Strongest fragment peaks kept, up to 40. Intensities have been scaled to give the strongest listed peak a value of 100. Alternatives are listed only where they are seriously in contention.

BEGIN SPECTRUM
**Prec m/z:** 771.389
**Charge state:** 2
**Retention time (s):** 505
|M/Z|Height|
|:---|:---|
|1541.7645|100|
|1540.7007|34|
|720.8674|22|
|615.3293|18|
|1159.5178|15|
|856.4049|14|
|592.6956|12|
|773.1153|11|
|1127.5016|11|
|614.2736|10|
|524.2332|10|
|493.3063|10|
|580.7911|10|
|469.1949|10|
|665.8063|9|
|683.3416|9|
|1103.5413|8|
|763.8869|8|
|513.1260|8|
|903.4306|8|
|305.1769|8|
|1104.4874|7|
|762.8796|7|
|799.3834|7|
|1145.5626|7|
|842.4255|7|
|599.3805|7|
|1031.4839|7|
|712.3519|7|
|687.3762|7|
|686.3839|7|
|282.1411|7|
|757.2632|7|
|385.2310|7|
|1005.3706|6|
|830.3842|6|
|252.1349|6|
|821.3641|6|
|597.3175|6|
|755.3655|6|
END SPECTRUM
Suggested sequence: TPALQEDTAPLEEK
Assignment confidence: probable
Monoisotopic mass: 1540.7621 Da
Explained intensity: 43%
Bond coverage: 5 of 13
Neutral mass: 1540.763 Da
Assigned peaks:
252.1349,b3-H2O
597.3175,y5-H2O
615.3293,y5
686.3839,y6
712.3519,y13-NH3++
720.8674,y13++
755.3655,b7
762.8796,prec-NH3++
856.4049,b8
1031.4839,y9
1541.7645,prec

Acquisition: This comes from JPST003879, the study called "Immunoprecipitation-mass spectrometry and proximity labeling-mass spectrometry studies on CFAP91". organism=Mus musculus. Experimental condition: method: nanoLC-MS/MS, timsTOF Pro. Digestion enzyme: trypsin.